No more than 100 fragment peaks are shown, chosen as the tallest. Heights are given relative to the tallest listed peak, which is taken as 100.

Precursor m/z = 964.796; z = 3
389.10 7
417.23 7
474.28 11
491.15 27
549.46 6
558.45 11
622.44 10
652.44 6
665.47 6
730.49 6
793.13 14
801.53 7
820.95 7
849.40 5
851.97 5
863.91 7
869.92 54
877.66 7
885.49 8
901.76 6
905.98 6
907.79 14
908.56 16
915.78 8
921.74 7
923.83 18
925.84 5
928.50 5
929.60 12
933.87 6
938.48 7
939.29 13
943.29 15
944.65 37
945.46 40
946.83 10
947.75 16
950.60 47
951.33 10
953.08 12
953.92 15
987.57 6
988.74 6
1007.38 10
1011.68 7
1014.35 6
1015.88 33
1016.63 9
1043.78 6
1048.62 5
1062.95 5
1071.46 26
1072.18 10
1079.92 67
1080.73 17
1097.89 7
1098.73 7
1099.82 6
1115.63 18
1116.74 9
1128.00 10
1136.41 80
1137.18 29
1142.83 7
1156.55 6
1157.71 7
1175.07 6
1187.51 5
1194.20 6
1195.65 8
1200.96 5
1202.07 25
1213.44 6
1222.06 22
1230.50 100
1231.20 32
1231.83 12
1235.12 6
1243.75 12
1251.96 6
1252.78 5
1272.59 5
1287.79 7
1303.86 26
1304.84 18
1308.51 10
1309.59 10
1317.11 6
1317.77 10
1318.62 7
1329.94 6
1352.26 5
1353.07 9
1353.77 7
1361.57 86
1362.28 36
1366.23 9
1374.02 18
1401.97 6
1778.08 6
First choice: (carb)-QDFGMIQNAFIRVVDQSNHEEMLK - fair
Interpreted peaks: y8 987.57, y9 1115.63, y9^2 558.45, y10 1230.50, y11^2 665.47, y13^2 793.13, y14^2 849.40, y17^2 1015.88, y18^2 1079.92, y19^2 1136.41, y20^2 1202.07, y22^2 1303.86, y22^3 869.92, y23^2 1361.57, y23^3 907.79, b4 491.15, b5 622.44, b9 1048.62, b10 1195.65, b11 1308.51, b16^2 953.92, b22^2 1317.11, b23^2 1374.02, y10-NH3 1213.44, b4-NH3 474.28, b16-H2O^2 944.65, y9 M+1 1116.74, b11 M+1 1309.59

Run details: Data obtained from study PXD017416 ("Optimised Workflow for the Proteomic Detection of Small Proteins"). Species: Bacillus subtilis subsp. subtilis str. 168. Sample conditions: strain: 168 trp+; material: cells; extract: Lys-C digest; method: LTQ Orbitrap Elite, CID. The peptide ions were fragmented by CID. Fragment m/z values are accurate only to about 0.5.